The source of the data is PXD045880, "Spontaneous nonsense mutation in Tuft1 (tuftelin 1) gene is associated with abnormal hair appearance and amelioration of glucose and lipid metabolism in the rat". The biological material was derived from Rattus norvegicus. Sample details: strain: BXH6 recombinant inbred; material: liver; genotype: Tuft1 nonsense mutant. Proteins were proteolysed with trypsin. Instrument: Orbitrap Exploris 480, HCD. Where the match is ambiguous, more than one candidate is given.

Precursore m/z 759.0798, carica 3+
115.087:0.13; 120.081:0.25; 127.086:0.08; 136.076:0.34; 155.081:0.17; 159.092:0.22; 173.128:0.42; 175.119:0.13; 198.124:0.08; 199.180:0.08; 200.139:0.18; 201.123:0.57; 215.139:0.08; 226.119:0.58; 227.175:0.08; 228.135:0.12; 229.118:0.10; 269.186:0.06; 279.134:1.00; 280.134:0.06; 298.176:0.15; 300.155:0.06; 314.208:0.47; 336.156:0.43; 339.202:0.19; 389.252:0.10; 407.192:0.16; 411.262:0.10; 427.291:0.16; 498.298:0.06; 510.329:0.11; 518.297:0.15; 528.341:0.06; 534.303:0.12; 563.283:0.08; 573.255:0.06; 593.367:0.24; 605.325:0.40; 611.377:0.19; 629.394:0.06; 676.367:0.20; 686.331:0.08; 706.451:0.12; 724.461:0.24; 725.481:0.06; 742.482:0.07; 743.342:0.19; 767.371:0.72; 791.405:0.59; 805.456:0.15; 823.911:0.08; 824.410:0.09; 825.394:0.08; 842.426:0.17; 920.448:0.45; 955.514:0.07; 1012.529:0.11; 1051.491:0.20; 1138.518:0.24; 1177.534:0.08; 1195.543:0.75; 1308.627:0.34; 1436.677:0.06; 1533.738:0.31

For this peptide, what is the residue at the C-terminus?
R = arginine.

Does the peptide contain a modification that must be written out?
No.

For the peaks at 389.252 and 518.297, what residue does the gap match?
The two peaks differ by 129.045; this matches glutamate (E), residue mass 129.043.

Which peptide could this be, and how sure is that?
SLLLTTIPQIGSMEWSETLR
Confidence: 0.90

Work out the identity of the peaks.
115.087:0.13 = ?; 120.081:0.25 = ?; 127.086:0.08 = ?; 136.076:0.34 = ?; 155.081:0.17 = ?; 159.092:0.22 = immonium W; 173.128:0.42 = a2; 175.119:0.13 = y1; 198.124:0.08 = int. PQ-CO; 199.180:0.08 = int. LL-CO; 200.139:0.18 = ?; 201.123:0.57 = b2; 215.139:0.08 = int. LT; 226.119:0.58 = int. PQ; 227.175:0.08 = int. LL; 228.135:0.12 = ?; 229.118:0.10 = ?; 269.186:0.06 = ?; 279.134:1.00 = ?; 280.134:0.06 = ?; 298.176:0.15 = ?; 300.155:0.06 = ?; 314.208:0.47 = b3; 336.156:0.43 = ?; 339.202:0.19 = int. IPQ; 389.252:0.10 = y3; 407.192:0.16 = ?; 411.262:0.10 = ?; 427.291:0.16 = b4; 498.298:0.06 = ?; 510.329:0.11 = b5-H2O; 518.297:0.15 = y4; 528.341:0.06 = b5; 534.303:0.12 = ?; 563.283:0.08 = ?; 573.255:0.06 = ?; 593.367:0.24 = ?; 605.325:0.40 = y5; 611.377:0.19 = b6-H2O; 629.394:0.06 = b6; 676.367:0.20 = ?; 686.331:0.08 = ?; 706.451:0.12 = ?; 724.461:0.24 = b7-H2O; 725.481:0.06 = ?; 742.482:0.07 = ?; 743.342:0.19 = ?; 767.371:0.72 = y13++; 791.405:0.59 = y6; 805.456:0.15 = ?; 823.911:0.08 = y14++; 824.410:0.09 = y14++ isotope; 825.394:0.08 = ?; 842.426:0.17 = ?; 920.448:0.45 = y7; 955.514:0.07 = ?; 1012.529:0.11 = ?; 1051.491:0.20 = y8; 1138.518:0.24 = y9; 1177.534:0.08 = y10-H2O; 1195.543:0.75 = y10; 1308.627:0.34 = y11; 1436.677:0.06 = y12; 1533.738:0.31 = y13

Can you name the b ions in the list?
b2, b3, b4, b5 and b6.

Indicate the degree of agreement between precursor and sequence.
We calculate m/z 759.0716, so the error is +10.8 ppm.

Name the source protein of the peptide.
S-methyl-5'-thioadenosine phosphorylase (Mtap, Q7TP15), residues 332 to 351.

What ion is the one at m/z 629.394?
The peak at m/z 629.394 comes from b6, that is, the first 6 residues (SLLLTT), charge 1+.